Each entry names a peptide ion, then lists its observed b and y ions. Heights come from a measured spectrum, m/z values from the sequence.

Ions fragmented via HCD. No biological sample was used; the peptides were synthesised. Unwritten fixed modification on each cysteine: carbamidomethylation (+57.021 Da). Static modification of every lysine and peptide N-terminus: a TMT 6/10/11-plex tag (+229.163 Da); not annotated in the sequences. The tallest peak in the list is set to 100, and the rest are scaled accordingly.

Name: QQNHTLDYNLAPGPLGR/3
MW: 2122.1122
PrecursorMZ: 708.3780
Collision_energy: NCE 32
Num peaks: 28
175.119 25 y1
232.140 2 y2
250.153 2 y5(2+)
298.679 9 y6(2+)
358.229 5 b1
369.198 26 b4(2+)
419.722 31 b5(2+)
442.277 5 y4
476.264 9 b6(2+)
486.287 5 b2
499.299 9 y5
533.778 69 b7(2+)
596.352 100 y6
600.330 21 b3
615.309 19 b8(2+)
643.349 2 y12(2+)
667.389 47 y7
672.331 61 b9(2+)
728.873 19 b10(2+)
737.389 9 b4
764.391 6 b11(2+)
780.473 18 y8
838.437 6 b5
894.516 17 y9
1057.579 17 y10
1066.548 5 b7
1172.606 16 y11
1285.690 10 y12

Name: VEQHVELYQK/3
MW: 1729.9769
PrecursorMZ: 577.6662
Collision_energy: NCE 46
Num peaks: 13
329.239 19 b1
362.203 23 b4(2+)
376.276 24 y1
411.737 5 b5(2+)
458.281 61 b2
504.334 16 y2
586.340 100 b3
637.359 2 y8(2+)
667.398 13 y3
723.399 14 b4
780.482 5 y4
822.467 2 b5
909.524 3 y5

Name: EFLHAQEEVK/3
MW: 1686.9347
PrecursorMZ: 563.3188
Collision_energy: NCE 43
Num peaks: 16
359.213 28 b1
376.276 41 y1
378.716 33 b4(2+)
414.234 8 b5(2+)
475.344 24 y2
506.281 72 b2
535.296 1 y7(2+)
542.785 3 b7(2+)
604.387 15 y3
607.306 1 b8(2+)
619.365 100 b3
733.429 14 y4
756.424 8 b4
827.461 3 b5
861.488 5 y5
932.525 4 y6